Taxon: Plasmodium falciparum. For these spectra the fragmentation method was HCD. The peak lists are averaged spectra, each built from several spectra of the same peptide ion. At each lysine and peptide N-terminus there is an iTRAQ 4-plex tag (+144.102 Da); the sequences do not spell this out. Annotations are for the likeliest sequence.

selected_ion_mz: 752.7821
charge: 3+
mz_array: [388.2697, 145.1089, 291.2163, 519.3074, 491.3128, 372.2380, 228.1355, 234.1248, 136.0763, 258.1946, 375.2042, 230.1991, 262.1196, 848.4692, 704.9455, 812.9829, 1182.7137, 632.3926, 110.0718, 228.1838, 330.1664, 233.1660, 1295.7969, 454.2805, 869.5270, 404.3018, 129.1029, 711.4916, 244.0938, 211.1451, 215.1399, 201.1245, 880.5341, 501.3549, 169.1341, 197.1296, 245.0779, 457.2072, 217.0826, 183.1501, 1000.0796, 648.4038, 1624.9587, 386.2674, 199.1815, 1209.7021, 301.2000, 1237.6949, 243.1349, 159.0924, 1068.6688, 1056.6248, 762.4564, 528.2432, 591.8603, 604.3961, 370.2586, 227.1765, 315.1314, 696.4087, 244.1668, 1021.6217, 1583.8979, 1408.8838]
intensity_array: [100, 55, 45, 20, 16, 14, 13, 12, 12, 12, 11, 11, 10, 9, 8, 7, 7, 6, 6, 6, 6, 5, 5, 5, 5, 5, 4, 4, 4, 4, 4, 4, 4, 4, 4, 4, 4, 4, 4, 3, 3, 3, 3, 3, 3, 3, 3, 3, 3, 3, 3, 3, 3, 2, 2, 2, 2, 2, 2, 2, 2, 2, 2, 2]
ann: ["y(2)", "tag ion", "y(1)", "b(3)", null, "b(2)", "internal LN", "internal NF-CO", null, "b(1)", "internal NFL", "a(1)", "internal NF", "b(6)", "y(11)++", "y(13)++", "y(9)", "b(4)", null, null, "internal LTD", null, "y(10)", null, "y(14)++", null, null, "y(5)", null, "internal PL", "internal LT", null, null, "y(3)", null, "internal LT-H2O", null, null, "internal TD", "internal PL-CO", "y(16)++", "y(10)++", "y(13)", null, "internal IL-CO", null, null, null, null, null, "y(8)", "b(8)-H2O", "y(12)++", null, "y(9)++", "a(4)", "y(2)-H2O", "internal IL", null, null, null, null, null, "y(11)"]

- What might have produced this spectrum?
  INFLTDILNSNRPLIPK 99%